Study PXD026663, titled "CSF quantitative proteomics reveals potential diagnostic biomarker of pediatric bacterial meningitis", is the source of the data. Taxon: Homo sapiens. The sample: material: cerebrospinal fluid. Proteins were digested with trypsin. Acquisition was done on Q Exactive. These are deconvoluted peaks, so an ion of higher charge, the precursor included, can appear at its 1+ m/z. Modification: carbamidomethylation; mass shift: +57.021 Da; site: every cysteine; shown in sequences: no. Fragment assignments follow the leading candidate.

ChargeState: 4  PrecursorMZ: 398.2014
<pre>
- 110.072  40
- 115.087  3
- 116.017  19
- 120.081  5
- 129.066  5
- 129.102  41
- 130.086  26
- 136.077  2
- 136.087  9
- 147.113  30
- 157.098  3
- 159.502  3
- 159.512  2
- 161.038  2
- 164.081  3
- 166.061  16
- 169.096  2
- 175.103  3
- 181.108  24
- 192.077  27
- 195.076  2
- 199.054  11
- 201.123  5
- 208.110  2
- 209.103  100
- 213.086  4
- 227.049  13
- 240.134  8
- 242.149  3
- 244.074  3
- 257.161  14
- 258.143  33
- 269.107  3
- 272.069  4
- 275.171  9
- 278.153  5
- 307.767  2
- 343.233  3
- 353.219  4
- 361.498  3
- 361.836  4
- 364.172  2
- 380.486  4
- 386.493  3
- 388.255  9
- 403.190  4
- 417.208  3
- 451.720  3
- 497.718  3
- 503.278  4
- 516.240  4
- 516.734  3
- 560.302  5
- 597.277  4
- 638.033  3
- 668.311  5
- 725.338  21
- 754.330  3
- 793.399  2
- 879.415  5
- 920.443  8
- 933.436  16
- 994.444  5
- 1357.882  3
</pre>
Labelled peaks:
147.113	y1
275.171	y2
388.255	y3
503.278	y4
560.302	y5
209.103	b2
668.311	b7
403.190	b8^2
933.436	b10
129.102	y1-H2O
130.086	y1-NH3
257.161	y2-H2O
258.143	y2-NH3
181.108	a2
129.066	internal AG
169.096	internal PA
242.149	internal LQ
597.277	internal PAGSFH
110.072	imm(H)
120.081	imm(F)
Interpretation: AHPAGSFHAGPGDLQK (confidence 99%)
Modified residues: none
Elemental formula: C70H104N22O21
Mass error: +1.2 ppm
Share of listed intensity explained: 61%
From protein: Beta-galactoside alpha-2,6-sialyltransferase 2 (ST6GAL2, Q96JF0)
Organism: Homo sapiens
Residues whose order the peaks leave open: A1-H2, P3-F7, A9-G10